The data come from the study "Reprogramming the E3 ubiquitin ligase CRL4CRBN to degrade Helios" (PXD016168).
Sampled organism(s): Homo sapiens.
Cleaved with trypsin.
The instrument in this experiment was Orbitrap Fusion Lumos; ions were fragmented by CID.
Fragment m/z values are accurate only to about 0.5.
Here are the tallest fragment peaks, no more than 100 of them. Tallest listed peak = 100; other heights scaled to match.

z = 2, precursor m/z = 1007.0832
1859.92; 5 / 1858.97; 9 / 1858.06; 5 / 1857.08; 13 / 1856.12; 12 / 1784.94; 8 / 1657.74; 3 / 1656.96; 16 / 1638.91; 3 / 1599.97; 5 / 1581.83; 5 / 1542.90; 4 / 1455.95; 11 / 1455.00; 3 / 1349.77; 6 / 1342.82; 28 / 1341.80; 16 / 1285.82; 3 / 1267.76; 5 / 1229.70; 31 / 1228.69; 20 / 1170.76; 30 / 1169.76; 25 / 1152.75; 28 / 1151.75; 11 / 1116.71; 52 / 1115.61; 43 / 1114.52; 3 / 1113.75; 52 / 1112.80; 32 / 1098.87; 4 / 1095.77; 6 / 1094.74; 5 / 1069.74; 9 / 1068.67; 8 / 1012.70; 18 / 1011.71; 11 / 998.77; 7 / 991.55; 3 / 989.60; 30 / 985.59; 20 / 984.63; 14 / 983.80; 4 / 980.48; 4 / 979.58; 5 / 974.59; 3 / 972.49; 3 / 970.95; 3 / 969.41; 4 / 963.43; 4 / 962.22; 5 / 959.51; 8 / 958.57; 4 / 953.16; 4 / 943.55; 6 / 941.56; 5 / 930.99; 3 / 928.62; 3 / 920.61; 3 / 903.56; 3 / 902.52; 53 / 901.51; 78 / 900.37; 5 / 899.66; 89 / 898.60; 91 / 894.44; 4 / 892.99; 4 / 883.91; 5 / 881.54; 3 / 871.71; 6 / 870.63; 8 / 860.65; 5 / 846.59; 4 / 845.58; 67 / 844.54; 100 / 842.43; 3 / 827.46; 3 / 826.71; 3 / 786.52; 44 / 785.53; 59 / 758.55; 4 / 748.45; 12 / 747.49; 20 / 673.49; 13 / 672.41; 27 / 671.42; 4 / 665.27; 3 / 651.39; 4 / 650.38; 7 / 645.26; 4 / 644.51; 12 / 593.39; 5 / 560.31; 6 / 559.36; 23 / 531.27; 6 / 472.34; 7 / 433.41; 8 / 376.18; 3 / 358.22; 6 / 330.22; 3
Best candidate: (+229.16)-QGGSILLITGPPGC(+57.02)GK(+229.16)
Probability correct: 99%
PTMs: a TMT 6/10/11-plex tag on the N-terminus, carbamidomethylation on C14 and a TMT 6/10/11-plex tag on K16 | Monoisotopic mass: 2012.1494 Da | Backbone bonds with an ion: 14 of 15 | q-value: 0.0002 | Protein: Cell cycle checkpoint protein RAD17 (RAD17, O75943) | Residues: 128-143 | Order not shown by the fragments: none
Peak labels: 330.22: a1; 358.22: b1; 376.18: y1; 433.41: y2; 472.34: b3; 531.27: a4; 559.36: b4; 560.31: b4 isotope; 593.39: y3; 644.51: a5; 650.38: y4; 651.39: y4 isotope; 671.42: y11^2+; 672.41: b5; 673.49: b5 isotope; 747.49: y5; 748.45: y5 isotope; 785.53: b6; 827.46: y6-17; 844.54: y6; 845.58: y6 isotope; 870.63: a7; 881.54: b7-17; 898.60: b7; 901.51: y7; 902.52: y7 isotope; 984.63: y8-18; 985.59: y8-17; 1011.71: b8; 1094.74: b9-18; 1095.77: b9-17; 1112.80: b9; 1115.61: y9; 1151.75: b10-18; 1152.75: b10-17; 1169.76: b10; 1228.69: y10; 1341.80: y11; 1455.00: y12; 1638.91: y15-17